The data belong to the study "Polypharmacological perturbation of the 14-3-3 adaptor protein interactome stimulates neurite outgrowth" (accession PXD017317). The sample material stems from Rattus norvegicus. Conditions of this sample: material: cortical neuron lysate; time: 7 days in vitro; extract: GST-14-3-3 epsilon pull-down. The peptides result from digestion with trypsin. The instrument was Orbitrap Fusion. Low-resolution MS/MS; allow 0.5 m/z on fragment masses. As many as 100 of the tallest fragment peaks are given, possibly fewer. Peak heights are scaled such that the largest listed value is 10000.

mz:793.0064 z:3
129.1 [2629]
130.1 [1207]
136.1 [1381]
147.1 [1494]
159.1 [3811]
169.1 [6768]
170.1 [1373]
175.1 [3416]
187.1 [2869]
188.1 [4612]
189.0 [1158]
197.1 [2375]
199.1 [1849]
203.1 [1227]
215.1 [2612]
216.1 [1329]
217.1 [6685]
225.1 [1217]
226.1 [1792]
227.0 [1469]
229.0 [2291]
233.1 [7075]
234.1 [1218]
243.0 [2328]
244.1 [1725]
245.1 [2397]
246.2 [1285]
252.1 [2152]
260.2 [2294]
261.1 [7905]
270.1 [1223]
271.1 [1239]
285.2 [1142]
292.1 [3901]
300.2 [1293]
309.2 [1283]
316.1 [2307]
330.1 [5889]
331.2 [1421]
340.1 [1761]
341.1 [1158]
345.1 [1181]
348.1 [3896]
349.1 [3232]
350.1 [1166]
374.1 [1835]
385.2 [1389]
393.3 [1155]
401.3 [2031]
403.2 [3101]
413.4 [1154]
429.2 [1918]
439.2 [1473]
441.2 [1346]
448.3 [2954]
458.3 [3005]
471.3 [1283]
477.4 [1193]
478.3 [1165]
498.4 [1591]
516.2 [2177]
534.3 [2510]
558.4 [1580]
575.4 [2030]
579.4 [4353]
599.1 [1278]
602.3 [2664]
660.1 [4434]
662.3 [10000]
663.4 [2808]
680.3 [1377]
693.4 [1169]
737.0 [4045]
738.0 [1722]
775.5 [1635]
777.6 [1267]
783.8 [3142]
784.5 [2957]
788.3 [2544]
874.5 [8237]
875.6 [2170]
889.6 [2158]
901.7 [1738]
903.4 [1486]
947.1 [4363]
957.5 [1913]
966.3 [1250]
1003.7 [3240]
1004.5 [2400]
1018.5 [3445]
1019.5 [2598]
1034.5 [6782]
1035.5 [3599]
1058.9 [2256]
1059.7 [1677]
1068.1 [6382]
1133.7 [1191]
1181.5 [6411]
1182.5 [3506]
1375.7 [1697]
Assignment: MESVELDTPGHFC[Carbamidomethyl]PDSPESSR
Match confidence: 99%
Modifications: carbamidomethylation on C13; Backbone bonds with an ion: 14 of 20; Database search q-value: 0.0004; Organism: Rattus norvegicus; Residues the ladder does not order: M1-E2, E5-T8, P14-D15
Fragment ions:
175.1	y1
233.1	a2
245.1	y2-NH3
261.1	b2
330.1	b3-H2O
348.1	b3
349.1	y3
429.2	b4-H2O
478.3	y4
575.4	y5
660.1	y11++
662.3	y6
663.4	y6 isotope
737.0	y13++
874.5	y8
875.6	y8 isotope
966.3	y17++
1034.5	y9
1035.5	y9 isotope
1058.9	y19++ or b19++
1181.5	y10
1182.5	y10 isotope
1375.7	y12